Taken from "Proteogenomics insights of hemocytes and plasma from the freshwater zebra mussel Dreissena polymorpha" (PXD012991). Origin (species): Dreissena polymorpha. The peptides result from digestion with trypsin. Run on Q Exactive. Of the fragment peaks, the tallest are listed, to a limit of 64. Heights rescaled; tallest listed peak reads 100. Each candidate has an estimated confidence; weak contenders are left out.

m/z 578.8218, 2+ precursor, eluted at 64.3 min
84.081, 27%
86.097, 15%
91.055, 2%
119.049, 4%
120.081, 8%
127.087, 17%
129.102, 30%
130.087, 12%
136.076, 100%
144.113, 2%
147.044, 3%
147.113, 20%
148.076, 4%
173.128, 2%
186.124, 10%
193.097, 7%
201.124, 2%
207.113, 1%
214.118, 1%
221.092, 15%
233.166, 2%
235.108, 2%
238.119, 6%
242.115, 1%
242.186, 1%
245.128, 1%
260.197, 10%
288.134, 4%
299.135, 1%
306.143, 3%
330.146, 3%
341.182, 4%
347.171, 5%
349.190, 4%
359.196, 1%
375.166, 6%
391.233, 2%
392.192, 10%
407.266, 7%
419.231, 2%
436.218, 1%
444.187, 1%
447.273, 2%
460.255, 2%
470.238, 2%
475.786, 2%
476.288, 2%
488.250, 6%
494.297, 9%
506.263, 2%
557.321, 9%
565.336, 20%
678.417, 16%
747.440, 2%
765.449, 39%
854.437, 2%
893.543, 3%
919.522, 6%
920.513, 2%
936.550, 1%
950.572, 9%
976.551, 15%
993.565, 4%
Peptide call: YGK[Carbamyl]SLASFIK (fairly confident, 90%)
Elemental formula: C54H85N13O15 | Precursor mass error: +0.2 ppm | Intensity explained: 78%
Fragment annotation: 84.081 is imm. K-NH3, 86.097 is imm. L/I, 120.081 is imm. F, 129.102 is y1-H2O, 130.087 is y1-NH3, 136.076 is imm. Y, 147.113 is y1, 173.128 is int SL-CO, 193.097 is a2, 201.124 is int SL, 207.113 is int SF-CO, 221.092 is b2, 235.108 is int SF, 242.186 is y2-H2O, 260.197 is y2, 288.134 is int ASF-H2O, 306.143 is int ASF, 375.166 is b3-NH3, 392.192 is b3, 407.266 is y3, 419.231 is int LASF, 476.288 is y4-H2O, 494.297 is y4, 565.336 is y5, 678.417 is y6, 747.440 is y7-H2O, 765.449 is y7, 919.522 is y8-NH3, 936.550 is y8, 976.551 is y9-NH3, 993.565 is y9